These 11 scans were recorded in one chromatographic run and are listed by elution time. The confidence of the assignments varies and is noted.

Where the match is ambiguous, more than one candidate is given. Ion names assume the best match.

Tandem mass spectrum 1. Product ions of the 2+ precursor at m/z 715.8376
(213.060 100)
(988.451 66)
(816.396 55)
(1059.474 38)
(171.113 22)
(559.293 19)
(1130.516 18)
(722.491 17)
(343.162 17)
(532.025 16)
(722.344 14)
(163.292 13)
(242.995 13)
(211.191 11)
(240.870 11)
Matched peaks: y6 (559.29), y9 +GAE (816.40), y11 +GD (988.45), y12 +A (1059.47), y13 +A (1130.52), b2 +VA (171.11), int. AEAA (343.16)
Proposed sequence: VAEAAGDGAEAAGGQR selected as M+1 (good)
Protein: Methylenetetrahydrofolate reductase (NAD(P)H) (CHLRE_16g676600v5, A0A2K3CVC3)
Residues: 215-230

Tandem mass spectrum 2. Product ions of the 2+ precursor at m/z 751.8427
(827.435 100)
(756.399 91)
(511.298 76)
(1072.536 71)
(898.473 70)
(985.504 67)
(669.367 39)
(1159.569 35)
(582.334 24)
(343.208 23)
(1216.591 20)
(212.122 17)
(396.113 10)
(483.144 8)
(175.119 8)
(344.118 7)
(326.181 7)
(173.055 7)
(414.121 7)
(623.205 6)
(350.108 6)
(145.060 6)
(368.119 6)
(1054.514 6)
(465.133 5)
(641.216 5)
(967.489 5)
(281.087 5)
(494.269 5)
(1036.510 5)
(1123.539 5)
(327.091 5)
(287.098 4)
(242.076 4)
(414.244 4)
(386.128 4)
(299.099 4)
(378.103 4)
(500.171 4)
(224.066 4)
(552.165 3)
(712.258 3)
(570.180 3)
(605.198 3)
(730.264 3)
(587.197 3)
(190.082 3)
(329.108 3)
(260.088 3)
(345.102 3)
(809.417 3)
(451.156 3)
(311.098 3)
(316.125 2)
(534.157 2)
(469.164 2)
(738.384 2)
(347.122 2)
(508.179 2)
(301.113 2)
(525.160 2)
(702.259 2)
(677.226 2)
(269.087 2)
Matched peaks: y1 +R (175.12), y3 +PA (343.21), y4 +A (414.24), y5 +P (511.30), y6 +A (582.33), y7 +S (669.37), y8 +S (756.40), y9 +A (827.44), y10 +A (898.47), y11 +S (985.50), y12 +S (1072.54), y13 +S (1159.57), y14 +G (1216.59), b2 +N[Deamidated]G (173.06), b3 +N (287.10), b4 +G (344.12), y3-NH3 (326.18), y5-NH3 (494.27), y8-H2O (738.38), y9-H2O (809.42), y11-H2O (967.49), b3-H2O (269.09), b4-NH3 (327.09), b5-NH3 (414.12), b6-H2O (500.17), b9-NH3 (730.26), a2 (145.06), a4 (316.13)
Proposed sequence: N[Deamidated]GNGSSSAASSAPAPAR (good); alternatively NGN[Deamidated]GSSSAASSAPAPAR (speculative)
The peaks do not settle the modification site.

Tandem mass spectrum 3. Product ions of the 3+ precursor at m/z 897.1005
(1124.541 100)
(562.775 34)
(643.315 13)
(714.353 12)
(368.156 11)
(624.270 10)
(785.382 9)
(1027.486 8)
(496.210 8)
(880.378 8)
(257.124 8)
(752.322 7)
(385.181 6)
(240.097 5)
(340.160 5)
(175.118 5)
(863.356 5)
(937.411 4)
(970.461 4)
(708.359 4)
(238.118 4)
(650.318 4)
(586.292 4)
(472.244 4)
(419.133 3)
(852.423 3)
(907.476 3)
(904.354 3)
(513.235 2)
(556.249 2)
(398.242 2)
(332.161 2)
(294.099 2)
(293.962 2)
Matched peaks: y1 +R (175.12), y4 +PAE (472.24), y6 +GG (586.29), y7 +G (643.32), y8 +A (714.35), y9 +A (785.38), y11 +GQ (970.46), y12 +G (1027.49), y13 +P (1124.54), y13^2 (562.78), b2 +QQ (257.12), b3 +Q (385.18), b4 +Q (513.24), b2-NH3 (240.10), b3-NH3 (368.16), b4-NH3 (496.21), b5-NH3 (624.27), b6-NH3 (752.32), b7-NH3 (880.38), b8-NH3 (937.41), int. PGGQ (340.16)
Proposed sequence: QQQQQQQGGGAGPTGLPGGQAAGGGPAER selected as M+1 (good)
Protein: asparaginase (CHLRE_08g385400v5, A0A2K3DIB9)
Residues: 56-84

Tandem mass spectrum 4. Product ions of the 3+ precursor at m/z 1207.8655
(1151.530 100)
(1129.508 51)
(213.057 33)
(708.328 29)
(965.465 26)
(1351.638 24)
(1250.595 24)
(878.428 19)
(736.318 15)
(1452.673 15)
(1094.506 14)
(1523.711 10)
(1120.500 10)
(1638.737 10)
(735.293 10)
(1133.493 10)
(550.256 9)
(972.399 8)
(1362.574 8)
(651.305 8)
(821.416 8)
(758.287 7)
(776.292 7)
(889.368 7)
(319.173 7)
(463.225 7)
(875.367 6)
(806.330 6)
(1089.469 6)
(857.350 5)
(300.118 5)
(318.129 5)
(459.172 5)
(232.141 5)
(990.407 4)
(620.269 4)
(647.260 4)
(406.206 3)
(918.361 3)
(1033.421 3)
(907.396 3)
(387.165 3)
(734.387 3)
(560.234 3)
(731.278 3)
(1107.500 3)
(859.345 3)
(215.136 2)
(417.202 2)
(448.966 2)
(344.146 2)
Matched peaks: y2 +GR (232.14), y3 +S (319.17), y4 +S (406.21), y5 +G (463.23), y6 +S (550.26), y7 +T (651.31), y8 +G (708.33), y9 +L (821.42), y10 +G (878.43), y11 +S (965.47), y12 +E (1094.51), y13 +G (1151.53), y14 +V (1250.60), y15 +T (1351.64), y16 +T (1452.67), y17 +A (1523.71), y18 +D (1638.74), y24^2 (1129.51), b3 +STE (318.13), b4 +V (417.20), b6 +DD (647.26), b7 +E (776.29), b8 +V (875.37), b12 (1362.57), y24-H2O^2 (1120.50), b3-H2O (300.12), b7-H2O (758.29), b8-H2O (857.35), int. EVD (344.15), int. EVDD (459.17), int. PGSYSQ (620.27)
Proposed sequence: STEVDDEVQTEEPGSYSQDATTVGESGLGTSGSSGR selected as M+2 (firm)
Protein: DUF4378 domain-containing protein (CHLRE_16g672200v5, A0A2K3CVN2)
Residues: 2096-2131

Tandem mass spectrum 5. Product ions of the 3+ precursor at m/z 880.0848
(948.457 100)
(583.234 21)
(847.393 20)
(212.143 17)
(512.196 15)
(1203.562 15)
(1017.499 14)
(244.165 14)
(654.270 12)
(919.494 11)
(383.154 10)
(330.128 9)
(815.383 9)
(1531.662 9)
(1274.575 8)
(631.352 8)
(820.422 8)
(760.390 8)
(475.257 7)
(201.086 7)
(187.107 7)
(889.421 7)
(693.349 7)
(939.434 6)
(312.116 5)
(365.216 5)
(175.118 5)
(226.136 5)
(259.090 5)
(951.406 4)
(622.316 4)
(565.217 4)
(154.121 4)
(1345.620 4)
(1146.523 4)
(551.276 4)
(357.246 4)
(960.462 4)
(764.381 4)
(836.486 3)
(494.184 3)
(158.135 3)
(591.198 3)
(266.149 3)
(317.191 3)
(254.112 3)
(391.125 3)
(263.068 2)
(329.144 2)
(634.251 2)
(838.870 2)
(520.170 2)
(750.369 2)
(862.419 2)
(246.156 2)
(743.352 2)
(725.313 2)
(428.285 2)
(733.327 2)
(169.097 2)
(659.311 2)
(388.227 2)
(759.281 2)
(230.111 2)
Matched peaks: y1 +R (175.12), y2 +A (246.16), y3 +A (317.19), y4 +A (388.23), y5 +S (475.26), y7 +GV (631.35), y8 +E (760.39), y9 +E (889.42), y10 +A (960.46), y11 +G (1017.50), y12 +E (1146.52), y13 +G (1203.56), y14 +A (1274.58), y15 +A (1345.62), y17 +GE (1531.66), y21^2 (948.46), b2 +Q[Deamidated]A (201.09), y8-NH3 (743.35), y21-H2O^2 (939.43), b3-H2O (254.11), b4-H2O (383.15), b5-H2O (512.20), b6-H2O (583.23), b7-H2O (654.27), b8-H2O (725.31), int. AP (169.10), int. VS (187.11), int. SAA (230.11), int. EE (259.09), int. APP (266.15), int. AEE-H2O (312.12), int. GEAA (329.14), int. AEE (330.13), int. PPAV (365.22), int. PPAVGE (551.28)
Proposed sequence: Q[Deamidated]AAEEAAAPPAVGEAAGEGAEEGVSAAAR (good); alternatively QAAEEAAAPPAVGEAAGEGAEEGVSAAAR selected as M+1 (speculative)
The 1 Da shift has two readings: isotope or deamidation.
Protein: Uncharacterized protein (CHLRE_10g462150v5, A0A2K3DBY8)
Residues: 1267-1295

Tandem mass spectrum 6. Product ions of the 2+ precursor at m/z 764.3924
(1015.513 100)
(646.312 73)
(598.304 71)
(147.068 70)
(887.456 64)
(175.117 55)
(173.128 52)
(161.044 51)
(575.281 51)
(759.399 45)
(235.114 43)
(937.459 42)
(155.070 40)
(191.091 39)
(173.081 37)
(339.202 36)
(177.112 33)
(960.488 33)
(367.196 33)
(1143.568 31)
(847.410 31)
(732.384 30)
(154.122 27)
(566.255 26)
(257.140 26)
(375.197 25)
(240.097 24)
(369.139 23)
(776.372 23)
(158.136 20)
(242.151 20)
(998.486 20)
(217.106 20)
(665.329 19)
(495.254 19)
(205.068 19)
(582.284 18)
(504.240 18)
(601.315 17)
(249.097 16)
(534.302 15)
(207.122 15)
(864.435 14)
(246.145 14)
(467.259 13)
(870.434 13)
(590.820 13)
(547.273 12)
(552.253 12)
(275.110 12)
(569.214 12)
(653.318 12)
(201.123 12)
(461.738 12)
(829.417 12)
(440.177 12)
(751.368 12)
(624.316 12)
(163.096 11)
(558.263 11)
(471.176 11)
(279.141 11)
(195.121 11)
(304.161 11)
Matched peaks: y1 +R (175.12), y2 +E (304.16), y3 +A (375.20), y4 +E (504.24), y5 +A (575.28), y6 +A (646.31), y7 +L (759.40), y8 +Q (887.46), y9 +Q (1015.51), y10 +Q (1143.57), y8-NH3 (870.43), y9-NH3 (998.49), b4-H2O (367.20), b5-H2O (495.25), b7-H2O (751.37)
Proposed sequence: Q[Deamidated]AALQQQLAAEAER (fair); alternatively QAALQQQLAAEAER selected as M+1 (speculative)
The 1 Da shift has two readings: isotope or deamidation.
Protein: GRIP domain-containing protein (CHLRE_05g236050v5, A0A2K3DSS4)
Residues: 1889-1902

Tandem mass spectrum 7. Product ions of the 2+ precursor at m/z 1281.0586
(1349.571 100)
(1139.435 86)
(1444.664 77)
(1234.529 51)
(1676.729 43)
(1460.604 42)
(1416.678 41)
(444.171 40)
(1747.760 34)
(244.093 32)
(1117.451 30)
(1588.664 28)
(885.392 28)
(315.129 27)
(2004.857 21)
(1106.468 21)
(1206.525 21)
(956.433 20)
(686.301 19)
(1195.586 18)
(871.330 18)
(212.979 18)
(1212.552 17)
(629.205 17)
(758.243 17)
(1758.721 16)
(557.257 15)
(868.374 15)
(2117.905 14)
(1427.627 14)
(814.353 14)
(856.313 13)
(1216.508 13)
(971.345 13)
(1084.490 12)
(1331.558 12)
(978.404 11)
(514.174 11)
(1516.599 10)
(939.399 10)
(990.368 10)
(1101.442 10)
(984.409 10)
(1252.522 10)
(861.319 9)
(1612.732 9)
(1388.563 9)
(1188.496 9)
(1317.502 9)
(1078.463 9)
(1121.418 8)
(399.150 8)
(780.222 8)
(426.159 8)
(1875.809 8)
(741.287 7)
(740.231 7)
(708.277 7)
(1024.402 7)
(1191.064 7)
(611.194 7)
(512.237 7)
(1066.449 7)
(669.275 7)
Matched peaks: y6 (741.29), y7 +D (856.31), y8 +D (971.35), y10 +PA (1139.44), y11 +L (1252.52), y12 +P (1349.57), y15 +AQQ (1676.73), y16 +A (1747.76), y17 +Q (1875.81), y18 +E (2004.86), b2 +NE (244.09), b3 +A (315.13), b4 +E (444.17), b5 +L (557.26), b6 +E (686.30), b7 +Q (814.35), b8 +A (885.39), b9 +A (956.43), b10 +Q (1084.49), b11 +Q (1212.55), y10-H2O (1121.42), y12-H2O (1331.56), y13-NH3 (1460.60), y14-NH3 (1588.66), b4-H2O (426.16), b6-NH3 (669.28), b8-NH3 (868.37), b9-NH3 (939.40), int. PADD (399.15), int. PADDD (514.17)
Proposed sequence: NEAELEQAAQQPLPADDDDELLD plus a sodium ion in place of a proton (+21.982 Da), site not determined (good)
Protein: GTP-binding nuclear protein (CHLRE_03g191050v5, A8IRX5)
Residues: 201-223

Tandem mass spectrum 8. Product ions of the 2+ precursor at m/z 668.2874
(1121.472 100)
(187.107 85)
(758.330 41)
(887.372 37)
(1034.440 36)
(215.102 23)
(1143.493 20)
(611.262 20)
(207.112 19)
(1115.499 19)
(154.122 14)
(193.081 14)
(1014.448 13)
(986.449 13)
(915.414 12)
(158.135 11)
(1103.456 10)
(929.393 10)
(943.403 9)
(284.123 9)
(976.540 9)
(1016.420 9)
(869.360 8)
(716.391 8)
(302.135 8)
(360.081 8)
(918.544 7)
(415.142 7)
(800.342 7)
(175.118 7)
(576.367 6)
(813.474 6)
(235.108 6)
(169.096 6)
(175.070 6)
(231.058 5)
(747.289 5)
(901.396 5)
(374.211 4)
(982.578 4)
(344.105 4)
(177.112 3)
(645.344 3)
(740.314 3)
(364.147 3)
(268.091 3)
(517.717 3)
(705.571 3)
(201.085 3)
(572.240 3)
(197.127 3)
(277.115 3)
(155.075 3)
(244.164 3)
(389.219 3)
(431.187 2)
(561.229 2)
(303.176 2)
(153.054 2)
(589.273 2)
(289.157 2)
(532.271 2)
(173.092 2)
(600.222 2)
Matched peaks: y2 +SS (193.08), y6 (589.27), y8 +E[Cation:Na]F (887.37), y9 +F (1034.44), y10 +S (1121.47), b2 +DV (215.10), b3 +S (302.14), b5 +FE[Cation:Na] (600.22), b6 +F (747.29), b8 +PV (943.40), b9 +A (1014.45), b10 +E (1143.49), y2-H2O (175.07), y8-H2O (869.36), y9-H2O (1016.42), y10-H2O (1103.46), b3-H2O (284.12), b4-H2O (431.19), a2 (187.11), a8 (915.41), a9 (986.45), a10 (1115.50), int. AE-CO (173.09), int. PV (197.13), int. AE (201.09), int. SF-CO (207.11), int. SF (235.11)
Proposed sequence: DVSFEFPVAESS with a sodium ion in place of a proton (+21.982 Da); the site is not settled (good)
Protein: 40S ribosomal protein S7 (CHLRE_12g498900v5, A8JGI9)
Residues: 183-194

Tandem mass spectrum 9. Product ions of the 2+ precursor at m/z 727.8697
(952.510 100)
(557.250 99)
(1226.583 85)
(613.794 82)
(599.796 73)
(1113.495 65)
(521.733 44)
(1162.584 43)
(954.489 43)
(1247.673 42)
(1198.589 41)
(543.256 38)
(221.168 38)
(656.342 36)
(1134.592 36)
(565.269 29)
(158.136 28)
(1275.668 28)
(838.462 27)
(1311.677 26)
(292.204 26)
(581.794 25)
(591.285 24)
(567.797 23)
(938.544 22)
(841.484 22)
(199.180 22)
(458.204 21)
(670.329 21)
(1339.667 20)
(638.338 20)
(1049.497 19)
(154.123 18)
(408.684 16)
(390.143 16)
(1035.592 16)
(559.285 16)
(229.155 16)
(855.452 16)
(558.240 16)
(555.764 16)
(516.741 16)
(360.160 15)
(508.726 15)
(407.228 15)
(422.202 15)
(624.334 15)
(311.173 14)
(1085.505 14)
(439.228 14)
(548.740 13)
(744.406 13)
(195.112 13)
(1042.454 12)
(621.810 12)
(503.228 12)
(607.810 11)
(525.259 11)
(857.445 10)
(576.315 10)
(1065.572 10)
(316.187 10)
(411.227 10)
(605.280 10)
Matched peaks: y2 +IP (229.16), y8 (855.45), y9 +P (952.51), b4 (390.14), b5 +L (503.23), b10 (1042.45), b11 +A (1113.50), b12 +L (1226.58), b13 +I (1339.67), b5-CH4SO (439.23), b11-CH4SO (1049.50), b12-CH4SO (1162.58), b13-CH4SO (1275.67), a11 (1085.51), a12 (1198.59), a13 (1311.68)
Proposed sequence: GGQM[Oxidation]LPPPPEALIP plus a sodium ion in place of a proton (+21.982 Da), site not determined (good)
Protein: Uncharacterized protein (CHLRE_12g501550v5, A0A2K3D376)
Residues: 100-113

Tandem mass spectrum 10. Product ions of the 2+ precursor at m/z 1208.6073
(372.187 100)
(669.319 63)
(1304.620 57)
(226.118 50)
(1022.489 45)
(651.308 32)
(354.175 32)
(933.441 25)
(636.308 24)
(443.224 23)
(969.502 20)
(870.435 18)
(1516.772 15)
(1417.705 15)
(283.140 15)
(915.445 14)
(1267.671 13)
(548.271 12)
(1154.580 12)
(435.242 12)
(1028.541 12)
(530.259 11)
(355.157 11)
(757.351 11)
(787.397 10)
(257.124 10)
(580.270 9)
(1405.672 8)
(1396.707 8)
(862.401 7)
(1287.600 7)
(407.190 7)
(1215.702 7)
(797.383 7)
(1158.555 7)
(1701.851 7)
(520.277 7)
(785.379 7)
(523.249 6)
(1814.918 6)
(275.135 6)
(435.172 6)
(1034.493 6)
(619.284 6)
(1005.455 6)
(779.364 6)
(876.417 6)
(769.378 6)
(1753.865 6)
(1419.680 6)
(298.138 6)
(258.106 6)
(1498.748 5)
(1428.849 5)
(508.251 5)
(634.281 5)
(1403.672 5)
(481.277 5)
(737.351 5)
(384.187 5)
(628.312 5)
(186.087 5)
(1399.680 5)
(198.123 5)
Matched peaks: b5 (548.27), b8 +PAA (787.40), b10 +QI (1028.54), b12 +M[Oxidation]E (1304.62), b13 +I (1417.71), b14 +V (1516.77), b16 +GQ (1701.85), y4-H2O (384.19), y17-H2O (1753.87), b5-H2O (530.26), b11-NH3 (1158.56), b12-NH3 (1287.60), b13-H2O (1399.68), b14-H2O (1498.75), a5 (520.28), int. AGQ (257.12), int. EAG (258.11), int. PAAQI (481.28), int. PAAQIM[Oxidation] (628.31)
Proposed sequence: TEGFLPAAQIM[Oxidation]EIVGQIEAGQTP (good)
Protein: Uncharacterized protein (CHLRE_02g142800v5, A8J0Q8)
Residues: 150-172

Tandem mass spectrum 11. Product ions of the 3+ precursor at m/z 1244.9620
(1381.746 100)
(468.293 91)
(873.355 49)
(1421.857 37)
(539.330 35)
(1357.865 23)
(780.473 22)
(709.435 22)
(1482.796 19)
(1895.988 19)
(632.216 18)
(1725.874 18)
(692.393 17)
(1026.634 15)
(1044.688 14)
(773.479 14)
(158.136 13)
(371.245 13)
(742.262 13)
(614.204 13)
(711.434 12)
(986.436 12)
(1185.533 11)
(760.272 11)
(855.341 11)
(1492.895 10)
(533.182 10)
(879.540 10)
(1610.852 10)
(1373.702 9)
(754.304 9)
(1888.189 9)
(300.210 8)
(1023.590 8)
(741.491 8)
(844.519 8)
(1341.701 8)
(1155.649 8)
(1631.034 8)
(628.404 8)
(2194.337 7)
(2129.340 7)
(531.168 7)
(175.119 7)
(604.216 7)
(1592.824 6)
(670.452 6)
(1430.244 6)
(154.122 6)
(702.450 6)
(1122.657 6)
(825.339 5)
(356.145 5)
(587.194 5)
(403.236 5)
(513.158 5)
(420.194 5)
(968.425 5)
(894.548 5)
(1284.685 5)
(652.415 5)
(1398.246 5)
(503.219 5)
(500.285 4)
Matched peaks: y1 +R (175.12), y4 +PPV (468.29), y5 +A (539.33), y6 +L (652.42), y7 +G (709.44), y8 +A (780.47), y9 +V (879.54), y11 +EF (1155.65), y12 +E (1284.69), y13 +P (1381.75), y14 +T (1482.80), y15 +Q (1610.85), y16 +D (1725.87), y18 +GL (1895.99), int. PEE (356.15)
Proposed sequence: MSGDNDTQLIQAKM[Oxidation]ATLGLDQTPEEFVAGLAPPVR selected as M+3 (fair); alternatively M[Oxidation]SGDNDTQLIQAKMATLGLDQTPEEFVAGLAPPVR selected as M+3 (speculative)
The peaks do not settle the modification site.
Protein: Uncharacterized protein (CHLRE_09g416350v5, A8J513)
Residues: 1-35

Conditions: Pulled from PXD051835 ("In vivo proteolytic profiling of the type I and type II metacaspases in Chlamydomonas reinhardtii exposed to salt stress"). Sample from Chlamydomonas reinhardtii. Protease for the digest: trypsin. Spectra from Q Exactive HF.